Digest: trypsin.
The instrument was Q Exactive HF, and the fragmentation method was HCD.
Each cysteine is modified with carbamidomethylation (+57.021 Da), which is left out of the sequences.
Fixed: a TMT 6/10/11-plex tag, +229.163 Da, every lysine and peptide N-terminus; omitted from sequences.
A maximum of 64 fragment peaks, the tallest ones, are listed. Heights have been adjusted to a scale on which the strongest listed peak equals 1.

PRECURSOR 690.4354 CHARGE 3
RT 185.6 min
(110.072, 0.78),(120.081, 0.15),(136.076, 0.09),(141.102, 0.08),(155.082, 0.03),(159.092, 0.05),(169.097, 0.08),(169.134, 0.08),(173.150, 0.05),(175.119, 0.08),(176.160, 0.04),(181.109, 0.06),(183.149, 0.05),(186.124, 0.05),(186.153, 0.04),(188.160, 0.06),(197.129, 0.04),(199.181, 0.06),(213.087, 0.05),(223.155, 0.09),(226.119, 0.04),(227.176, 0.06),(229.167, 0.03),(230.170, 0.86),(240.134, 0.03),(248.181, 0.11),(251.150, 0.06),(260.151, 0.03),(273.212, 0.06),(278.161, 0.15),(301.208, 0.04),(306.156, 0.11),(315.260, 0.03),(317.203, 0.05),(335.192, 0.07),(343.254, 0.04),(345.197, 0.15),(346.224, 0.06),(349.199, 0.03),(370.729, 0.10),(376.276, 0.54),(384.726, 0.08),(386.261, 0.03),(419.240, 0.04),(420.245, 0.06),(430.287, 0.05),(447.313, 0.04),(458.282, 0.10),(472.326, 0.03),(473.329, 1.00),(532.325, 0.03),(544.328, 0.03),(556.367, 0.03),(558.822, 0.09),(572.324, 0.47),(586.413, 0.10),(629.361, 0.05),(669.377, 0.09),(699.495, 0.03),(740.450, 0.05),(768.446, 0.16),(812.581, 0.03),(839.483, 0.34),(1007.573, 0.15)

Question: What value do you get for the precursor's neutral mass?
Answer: It is 2068.284 Da, since (m/z − 1.00728) × 3 gives that value.

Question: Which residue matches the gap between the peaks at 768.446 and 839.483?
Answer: The gap is 71.037, which matches alanine (A), residue mass 71.037.

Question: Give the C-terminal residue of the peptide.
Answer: Residue: lysine (K).

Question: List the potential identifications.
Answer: DINPVAPAHILIIPK (confidence 0.99)

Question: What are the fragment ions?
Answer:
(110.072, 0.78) immonium H,(120.081, 0.15) none,(136.076, 0.09) none,(141.102, 0.08) int(AP-CO),(155.082, 0.03) none,(159.092, 0.05) none,(169.097, 0.08) int(AP),(169.134, 0.08) int(PV-CO),(173.150, 0.05) none,(175.119, 0.08) none,(176.160, 0.04) none,(181.109, 0.06) none,(183.149, 0.05) none,(186.124, 0.05) none,(186.153, 0.04) none,(188.160, 0.06) none,(197.129, 0.04) int(PV),(199.181, 0.06) int(IL-CO),(213.087, 0.05) none,(223.155, 0.09) int(HI-CO),(226.119, 0.04) none,(227.176, 0.06) int(IL),(229.167, 0.03) none,(230.170, 0.86) cleaved tag,(240.134, 0.03) int(APA),(248.181, 0.11) none,(251.150, 0.06) int(HI),(260.151, 0.03) none,(273.212, 0.06) none,(278.161, 0.15) none,(301.208, 0.04) none,(306.156, 0.11) int(PAH),(315.260, 0.03) none,(317.203, 0.05) a1,(335.192, 0.07) none,(343.254, 0.04) none,(345.197, 0.15) b1,(346.224, 0.06) none,(349.199, 0.03) none,(370.729, 0.10) none,(376.276, 0.54) y1,(384.726, 0.08) none,(386.261, 0.03) none,(419.240, 0.04) int(PAHI),(420.245, 0.06) none,(430.287, 0.05) a2,(447.313, 0.04) none,(458.282, 0.10) b2,(472.326, 0.03) none,(473.329, 1.00) y2,(532.325, 0.03) int(PAHIL),(544.328, 0.03) a3,(556.367, 0.03) none,(558.822, 0.09) none,(572.324, 0.47) b3,(586.413, 0.10) y3,(629.361, 0.05) b10++,(669.377, 0.09) b4,(699.495, 0.03) y4,(740.450, 0.05) a5,(768.446, 0.16) b5,(812.581, 0.03) y5,(839.483, 0.34) b6,(1007.573, 0.15) b8

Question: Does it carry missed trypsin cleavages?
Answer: There are none.

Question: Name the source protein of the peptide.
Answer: HIT domain-containing protein (EHUX00137_LOCUS27856, A0A6V2T5D7), residues 288 to 302; it is shared, with other genes numbering 1.

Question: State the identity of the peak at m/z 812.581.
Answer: The ion y5 accounts for m/z 812.581: the last 5 residues (LIIPK), charge 1+.